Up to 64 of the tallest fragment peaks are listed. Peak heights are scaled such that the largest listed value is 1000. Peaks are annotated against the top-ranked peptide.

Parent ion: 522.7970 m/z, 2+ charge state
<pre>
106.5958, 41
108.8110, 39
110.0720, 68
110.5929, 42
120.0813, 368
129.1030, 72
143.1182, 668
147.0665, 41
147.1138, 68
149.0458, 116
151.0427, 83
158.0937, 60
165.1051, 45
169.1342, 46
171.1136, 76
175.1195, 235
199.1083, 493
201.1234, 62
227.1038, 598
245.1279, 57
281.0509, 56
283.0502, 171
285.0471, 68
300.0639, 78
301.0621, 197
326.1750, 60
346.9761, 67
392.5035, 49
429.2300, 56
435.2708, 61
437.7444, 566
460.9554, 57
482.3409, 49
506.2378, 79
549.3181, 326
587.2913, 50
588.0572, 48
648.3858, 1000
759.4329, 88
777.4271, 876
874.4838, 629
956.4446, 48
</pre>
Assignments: y1 (175.1195), y3 (435.2708), y4 (549.3181), y5 (648.3858), y6 (777.4271), y7 (874.4838), y7²⁺ (437.7444), b2 (171.1136), y1-NH3 (158.0937), y7-NH3²⁺ (429.2300), a2 (143.1182), int PE-CO (199.1083), int PE (227.1038), int PEV (326.1750), imm F (120.0813)
Candidate sequences:
1. GLPEVNFLR (prob. 0.99)
Formula: C48H77N13O13
Theoretical neutral mass: 1043.5764 Da
Explained intensity: 76%
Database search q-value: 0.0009
Source protein: Protein MSS18 (MSS18, P08593)
Location: 2-10
Organism: Saccharomyces cerevisiae
Residues whose order the peaks leave open: G1-L2, F7-L8

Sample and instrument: The sample is from Saccharomyces cerevisiae. Sample conditions: material: mitochondria; genotype: wild type; method: Orbitrap Exploris 480, DDA positive mode. Digested with trypsin. The peptide ions were fragmented by HCD.